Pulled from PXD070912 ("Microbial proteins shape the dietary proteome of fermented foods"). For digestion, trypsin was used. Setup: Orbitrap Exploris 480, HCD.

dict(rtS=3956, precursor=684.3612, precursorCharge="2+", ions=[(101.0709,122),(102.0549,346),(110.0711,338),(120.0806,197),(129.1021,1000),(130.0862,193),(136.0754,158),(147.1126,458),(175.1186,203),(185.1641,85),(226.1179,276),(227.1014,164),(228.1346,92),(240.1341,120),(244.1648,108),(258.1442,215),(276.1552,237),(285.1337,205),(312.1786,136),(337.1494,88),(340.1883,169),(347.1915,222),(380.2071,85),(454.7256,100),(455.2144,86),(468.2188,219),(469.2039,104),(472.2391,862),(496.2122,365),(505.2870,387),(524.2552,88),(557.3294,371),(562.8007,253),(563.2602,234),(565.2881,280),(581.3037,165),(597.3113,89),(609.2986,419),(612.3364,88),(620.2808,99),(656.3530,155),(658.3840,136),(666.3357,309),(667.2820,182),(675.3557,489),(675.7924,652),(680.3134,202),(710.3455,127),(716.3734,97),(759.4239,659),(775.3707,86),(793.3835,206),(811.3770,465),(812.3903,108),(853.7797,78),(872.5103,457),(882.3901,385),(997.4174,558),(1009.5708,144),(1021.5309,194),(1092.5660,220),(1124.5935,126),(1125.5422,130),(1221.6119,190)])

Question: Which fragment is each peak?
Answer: [(147.1126, "y(1) +K"), (276.1552, "y(2) +E"), (347.1915, "y(3) +A"), (557.3294, "y(5) +PL"), (759.4239, "y(7) +TT"), (872.5103, "y(8) +I"), (1009.5708, "y(9) +H"), (505.2870, "y(9)^2+"), (1124.5935, "y(10) +D"), (562.8007, "y(10)^2+"), (612.3364, "y(11)^2+ +V"), (496.2122, "b(5)"), (609.2986, "b(6) +I"), (710.3455, "b(7) +T"), (454.7256, "b(9)^2+ +TP"), (1021.5309, "b(10) +L"), (1092.5660, "b(11) +A"), (1221.6119, "b(12) +E"), (129.1021, "y(1)-H2O"), (130.0862, "y(1)-NH3"), (258.1442, "y(2)-H2O"), (226.1179, "b(3)-H2O"), (793.3835, "b(8)-H2O"), (468.2188, "a(5)"), (581.3037, "a(6)"), (675.3557, "precursor-H2O^2+"), (102.0549, "immonium E"), (110.0711, "immonium H")]

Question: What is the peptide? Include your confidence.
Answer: GSVDHITTPLAEK
How sure: 99%

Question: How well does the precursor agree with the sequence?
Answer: Using the theoretical m/z of 684.3619, one obtains an error of -1.0 ppm.